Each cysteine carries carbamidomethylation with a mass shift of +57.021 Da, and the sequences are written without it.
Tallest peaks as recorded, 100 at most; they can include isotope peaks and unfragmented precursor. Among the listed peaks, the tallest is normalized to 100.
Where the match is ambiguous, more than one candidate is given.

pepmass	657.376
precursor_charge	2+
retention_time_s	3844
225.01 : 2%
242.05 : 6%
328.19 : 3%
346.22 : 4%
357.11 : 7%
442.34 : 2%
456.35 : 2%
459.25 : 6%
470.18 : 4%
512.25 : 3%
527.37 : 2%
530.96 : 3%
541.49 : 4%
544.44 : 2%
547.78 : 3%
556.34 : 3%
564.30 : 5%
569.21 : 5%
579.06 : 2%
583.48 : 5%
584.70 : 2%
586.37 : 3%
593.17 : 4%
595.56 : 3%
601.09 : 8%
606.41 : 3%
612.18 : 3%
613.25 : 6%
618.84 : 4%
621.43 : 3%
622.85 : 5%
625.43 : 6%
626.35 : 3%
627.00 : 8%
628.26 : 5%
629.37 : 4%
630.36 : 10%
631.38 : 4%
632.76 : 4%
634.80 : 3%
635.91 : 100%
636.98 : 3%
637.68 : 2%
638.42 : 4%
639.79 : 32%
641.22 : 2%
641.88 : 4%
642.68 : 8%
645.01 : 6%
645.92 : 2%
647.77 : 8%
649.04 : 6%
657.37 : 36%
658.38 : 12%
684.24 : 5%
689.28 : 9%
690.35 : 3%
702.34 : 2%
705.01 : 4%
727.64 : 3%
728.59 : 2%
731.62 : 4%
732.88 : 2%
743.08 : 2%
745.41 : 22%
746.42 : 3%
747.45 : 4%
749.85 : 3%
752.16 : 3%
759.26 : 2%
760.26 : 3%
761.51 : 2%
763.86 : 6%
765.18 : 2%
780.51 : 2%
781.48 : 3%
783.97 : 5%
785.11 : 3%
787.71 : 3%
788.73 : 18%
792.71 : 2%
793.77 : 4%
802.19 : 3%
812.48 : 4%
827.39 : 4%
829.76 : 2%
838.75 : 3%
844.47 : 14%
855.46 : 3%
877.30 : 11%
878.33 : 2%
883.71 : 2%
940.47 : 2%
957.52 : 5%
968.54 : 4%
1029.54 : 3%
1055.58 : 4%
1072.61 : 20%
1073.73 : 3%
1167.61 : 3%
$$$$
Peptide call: LQDLVDK(+43.01)LQAK (confidence 0.90)
Chemical formula: C57H100N16O19
Explained intensity: 23%
Backbone bonds with an ion: 8 of 10
Neutral mass: 1312.737 Da
Order not shown by the fragments: L1-Q2, Q9-A10
Explained peaks:
- 346.22: y3+
- 459.25: y4+
- 630.36: y5+
- 745.41: y6+
- 844.47: y7+
- 957.52: y8+
- 1072.61: y9+
- 242.05: b2+
- 357.11: b3+
- 470.18: b4+
- 569.21: b5+
- 684.24: b6+
- 855.46: b7+
- 968.54: b8+
- 1167.61: b10+
- 328.19: y3-H2O+
- 1055.58: y9-NH3+
- 225.01: b2-NH3+
- 631.38: y5+ isotope
- 746.42: y6+ isotope
- 1073.73: y9+ isotope

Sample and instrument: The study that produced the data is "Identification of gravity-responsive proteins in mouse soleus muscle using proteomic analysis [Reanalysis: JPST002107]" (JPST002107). Biological source: Mus musculus. Sample details: strain: C57BL/6J; material: soleus muscle; treatment: hypergravity. For digestion, trypsin was used. Instrument = LTQ Orbitrap Elite. Low-resolution MS/MS; allow 0.5 m/z on fragment masses.